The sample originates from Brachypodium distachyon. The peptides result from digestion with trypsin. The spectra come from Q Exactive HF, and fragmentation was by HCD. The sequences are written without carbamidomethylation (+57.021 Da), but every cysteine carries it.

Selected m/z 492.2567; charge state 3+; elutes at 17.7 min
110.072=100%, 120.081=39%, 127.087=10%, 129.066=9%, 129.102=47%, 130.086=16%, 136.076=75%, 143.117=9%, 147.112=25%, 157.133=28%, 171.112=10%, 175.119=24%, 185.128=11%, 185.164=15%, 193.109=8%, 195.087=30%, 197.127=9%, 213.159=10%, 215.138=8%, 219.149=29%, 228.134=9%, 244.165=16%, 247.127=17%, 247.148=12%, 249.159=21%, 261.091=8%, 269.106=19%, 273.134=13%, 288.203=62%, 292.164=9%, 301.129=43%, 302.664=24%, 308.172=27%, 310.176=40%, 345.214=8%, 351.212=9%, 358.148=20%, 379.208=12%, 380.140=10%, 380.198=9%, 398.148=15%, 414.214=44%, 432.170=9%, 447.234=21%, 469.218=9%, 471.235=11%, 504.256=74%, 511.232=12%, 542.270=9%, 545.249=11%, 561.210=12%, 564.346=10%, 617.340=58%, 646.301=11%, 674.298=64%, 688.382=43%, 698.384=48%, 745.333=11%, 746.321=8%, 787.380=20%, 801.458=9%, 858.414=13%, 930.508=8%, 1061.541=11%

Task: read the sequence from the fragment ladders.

Precursor m/z = 492.2567, charge = 3+, neutral mass = 1473.748 Da.

y ions in order from the C-terminus, measured from water plus a proton (19.018):
y1 147.112: +128.094 = K
y2 310.176: +163.064 = Y
y3 447.234: +137.058 = H
y4 504.256: +57.022 = G
y5 617.340: +113.084 = L/I
y6 688.382: +71.042 = A
y7 801.458: +113.076 = L/I
y8 930.508: +129.050 = E
y9 1061.541: +131.033 = M
From the end of the y ladder to the whole peptide (MH+): 413.21 = a stretch of undetermined residues

b series, N-terminal residue first, counted from a proton (1.007):
b 414.214: +413.207 = a stretch of undetermined residues
b 545.249: +131.035 = M
b 674.298: +129.049 = E
b 787.380: +113.082 = L/I
b 858.414: +71.034 = A

Together the steps give <413.207>MELALGHYK, with each open stretch written as its mass. Leu and Ile weigh the same, so both are written L.

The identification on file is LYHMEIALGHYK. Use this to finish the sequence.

The gap of 413.207 is LYH, calculated 413.206.
Total: 1473.744 Da calculated, 1473.748 Da from the precursor.

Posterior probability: 0.99
Labelled peaks:
  110.07 H immonium
  136.08 Y immonium
  504.26 y4
  674.30 b5
  617.34 y5
  129.10 y1-H2O
  414.21 b3
  688.38 y6
  301.13 int(YH)
  310.18 y2
  195.09 int(GH)
  157.13 int(IA-CO)
  308.17 int(LGH)
  147.11 y1
  447.23 y3
  249.16 a2
  787.38 b6
  358.15 int(GHY)
  269.11 int(HM)
  130.09 y1-NH3
  398.15 int(HME)
  858.41 b7
  273.13 b4(2+)
  561.21 int(YHME)
  379.21 int(ALGH)
  511.23 int(HMEI)
  646.30 a5
  185.13 int(IA)
  1061.54 y9
  545.25 b4
  471.24 int(LGHY)
  380.14 int(HME-H2O)
  171.11 int(LG)
  432.17 int(YHM)
  292.16 y2-H2O
  143.12 int(LG-CO)
  801.46 y7
  930.51 y8
  261.09 int(ME)